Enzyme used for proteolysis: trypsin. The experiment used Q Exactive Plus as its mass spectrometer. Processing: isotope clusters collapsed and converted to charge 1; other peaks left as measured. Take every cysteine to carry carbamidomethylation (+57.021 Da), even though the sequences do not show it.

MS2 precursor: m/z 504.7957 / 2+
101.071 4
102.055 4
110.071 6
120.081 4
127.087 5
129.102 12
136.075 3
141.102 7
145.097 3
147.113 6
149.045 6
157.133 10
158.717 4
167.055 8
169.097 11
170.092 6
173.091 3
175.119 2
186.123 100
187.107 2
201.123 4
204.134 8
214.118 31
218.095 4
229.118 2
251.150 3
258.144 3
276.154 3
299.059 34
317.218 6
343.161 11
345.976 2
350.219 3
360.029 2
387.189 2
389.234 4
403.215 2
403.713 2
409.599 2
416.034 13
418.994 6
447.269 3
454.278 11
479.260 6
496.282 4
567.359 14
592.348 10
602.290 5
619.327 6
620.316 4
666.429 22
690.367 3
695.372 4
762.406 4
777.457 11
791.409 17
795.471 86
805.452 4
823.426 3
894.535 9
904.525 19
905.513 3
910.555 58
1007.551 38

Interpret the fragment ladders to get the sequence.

At charge 2+, a precursor m/z of 504.7957 gives a neutral mass of 1007.577 Da.

y-ion series, C-terminus onward, starting at 19.018 (water plus a proton):
y1 147.113: +128.095 = K
y2 204.134: +57.021 = G
y3 317.218: +113.084 = L/I
y4 454.278: +137.060 = H
y5 567.359: +113.081 = L/I
y6 666.429: +99.070 = V
y7 795.471: +129.042 = E
y8 894.535: +99.064 = V
MH+ minus the last y ion: 114.05 = N

b ions, from the N-terminus, starting at a proton (1.007):
b2 214.118: +213.111 = a gap, perhaps G + R, or N + V
b3 343.161: +129.043 = E
b(n) 805.452: +462.291 = a stretch of undetermined residues
From: last b ion; to: whole peptide (MH+ - H2O); difference: 185.12 = a gap, perhaps G + K

With a calculated mass of 1007.576 Da, NVEVLHLGK is the matched peptide. Note that the steps do not separate L from I.

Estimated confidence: 99%
Ions assigned: 147.113 y1 | 204.134 y2 | 317.218 y3 | 454.278 y4 | 567.359 y5 | 666.429 y6 | 795.471 y7 | 894.535 y8 | 214.118 b2 | 343.161 b3 | 805.452 b7 | 129.102 y1-H2O | 187.107 y2-NH3 | 777.457 y7-H2O | 389.234 y7-H2O++ | 186.123 a2 | 496.282 prec-NH3++ | 201.123 int(VE-CO) | 229.118 int(VE) | 251.150 int(LH) | 350.219 int(VLH) | 479.260 int(EVLH) | 102.055 E immonium | 110.071 H immonium